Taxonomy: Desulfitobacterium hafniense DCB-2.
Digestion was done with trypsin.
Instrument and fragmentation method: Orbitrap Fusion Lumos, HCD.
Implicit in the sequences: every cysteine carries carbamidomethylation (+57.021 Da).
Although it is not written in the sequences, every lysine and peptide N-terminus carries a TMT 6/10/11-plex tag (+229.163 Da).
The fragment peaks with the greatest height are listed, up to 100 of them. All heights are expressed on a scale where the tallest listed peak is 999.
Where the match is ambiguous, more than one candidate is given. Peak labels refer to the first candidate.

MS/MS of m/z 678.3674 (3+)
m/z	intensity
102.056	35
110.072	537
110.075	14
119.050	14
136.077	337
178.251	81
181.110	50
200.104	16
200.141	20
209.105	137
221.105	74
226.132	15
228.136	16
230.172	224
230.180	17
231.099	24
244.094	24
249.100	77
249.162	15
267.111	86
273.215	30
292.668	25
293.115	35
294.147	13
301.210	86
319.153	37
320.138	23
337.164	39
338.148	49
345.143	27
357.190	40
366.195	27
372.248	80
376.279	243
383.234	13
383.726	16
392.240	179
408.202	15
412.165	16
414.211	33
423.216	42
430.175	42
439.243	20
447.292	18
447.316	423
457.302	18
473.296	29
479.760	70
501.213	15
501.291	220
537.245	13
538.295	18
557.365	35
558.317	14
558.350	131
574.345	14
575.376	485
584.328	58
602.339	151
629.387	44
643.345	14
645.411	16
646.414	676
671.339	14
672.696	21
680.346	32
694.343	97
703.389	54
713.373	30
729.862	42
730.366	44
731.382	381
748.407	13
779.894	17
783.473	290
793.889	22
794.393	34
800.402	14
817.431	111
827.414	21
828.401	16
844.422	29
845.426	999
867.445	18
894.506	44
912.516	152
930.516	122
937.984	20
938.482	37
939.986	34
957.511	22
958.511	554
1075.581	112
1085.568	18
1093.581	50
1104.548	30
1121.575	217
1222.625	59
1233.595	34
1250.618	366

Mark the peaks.
102.056 Imm-E, 110.072 Imm-H, 136.077 Imm-Y, 181.110 HA-CO internal, 200.104 AQ internal, 200.141 NL-CO internal, 209.105 HA internal, 228.136 NL internal, 230.172 cleaved tag, 231.099 ET internal, 244.094 EN internal, 249.100 EH-H2O internal, 267.111 EH internal, 273.215 a1, 293.115 YE internal, 301.210 b1, 320.138 EHA-H2O internal, 337.164 HAQ internal, 338.148 EHA internal, 345.143 TEN internal, 372.248 b2, 376.279 y1, 383.726 y5-NH3^2+, 392.240 y5^2+, 408.202 HAQA internal, 412.165 YEH-H2O internal, 430.175 YEH internal, 447.316 y2, 473.296 a3, 501.213 YEHA internal, 501.291 b3, 538.295 y7^2+, 557.365 y3-H2O, 558.350 y3-NH3, 574.345 a4, 575.376 y3, 584.328 b4-H2O, 602.339 b4, 629.387 y4-NH3, 643.345 y9-NH3^2+, 646.414 y4, 672.696 prec-NH3^3+, 694.343 b10^2+, 703.389 a5, 713.373 b5-H2O, 729.862 b11^2+, 730.366 b11^2+ isotope, 731.382 b5, 783.473 y5, 793.889 b12^2+, 794.393 b12^2+ isotope, 817.431 a6, 827.414 b6-H2O, 828.401 b6-NH3, 845.426 b6, 894.506 y6-H2O, 912.516 y6, 930.516 a7, 958.511 b7, 1075.581 y7, 1093.581 a8, 1104.548 b8-NH3, 1121.575 b8, 1222.625 a9, 1233.595 b9-NH3, 1250.618 b9

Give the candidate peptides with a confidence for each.
  AAETENLYEHAQAK (confidence 0.99)

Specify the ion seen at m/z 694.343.
At m/z 694.343: b10^2+, corresponding to the first 10 residues (AAETENLYEH), charge 2+.

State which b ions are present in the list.
b1, b2, b3, b4, b5, b6, b7, b8, b9, b10, b11 and b12.

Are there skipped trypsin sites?
There are none.